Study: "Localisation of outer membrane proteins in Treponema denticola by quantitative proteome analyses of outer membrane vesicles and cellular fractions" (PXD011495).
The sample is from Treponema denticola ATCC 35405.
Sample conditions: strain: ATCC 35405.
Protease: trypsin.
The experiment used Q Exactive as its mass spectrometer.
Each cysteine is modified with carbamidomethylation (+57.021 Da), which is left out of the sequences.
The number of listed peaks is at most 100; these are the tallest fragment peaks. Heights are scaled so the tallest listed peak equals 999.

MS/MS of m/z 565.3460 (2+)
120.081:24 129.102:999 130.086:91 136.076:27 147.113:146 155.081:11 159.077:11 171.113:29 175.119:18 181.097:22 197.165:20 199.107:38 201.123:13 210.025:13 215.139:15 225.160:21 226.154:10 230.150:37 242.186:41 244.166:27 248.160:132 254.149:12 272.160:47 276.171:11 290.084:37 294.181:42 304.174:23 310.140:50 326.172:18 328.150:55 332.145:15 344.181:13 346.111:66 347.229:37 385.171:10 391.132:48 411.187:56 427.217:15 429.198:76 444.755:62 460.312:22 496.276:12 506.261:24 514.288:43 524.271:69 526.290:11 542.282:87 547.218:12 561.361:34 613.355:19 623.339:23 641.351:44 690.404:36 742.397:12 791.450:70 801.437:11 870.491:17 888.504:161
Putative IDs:
1) LKPTETLVTK	very high, 99%
PTMs: none | Formula: C51H92N12O16 | Monoisotopic mass: 1128.6754 Da | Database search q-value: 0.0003 | Source protein: V-type ATP synthase alpha chain (atpA, Q73M28) | Position in protein: 210-219 | Observed mass: 1128.677 Da
Fragment assignments: 129.10 [y1-H2O+], 888.50 [y8+], 147.11 [y1+], 248.16 [y2+], 130.09 [y1-NH3+], 542.28 [internal PTETL], 429.20 [internal PTET], 791.45 [y7+], 444.76 [y8++], 328.15 [internal PTE], 310.14 [internal PTE-H2O], 641.35 [internal PTETLV], 242.19 [b2+], 347.23 [y3+], 230.15 [y2-H2O+], 690.40 [y6+], 561.36 [y5+], 460.31 [y4+], 225.16 [b2-NH3+], 326.17 [internal ETL-H2O], 870.49 [y8-H2O+], 332.15 [internal TET], 344.18 [internal ETL]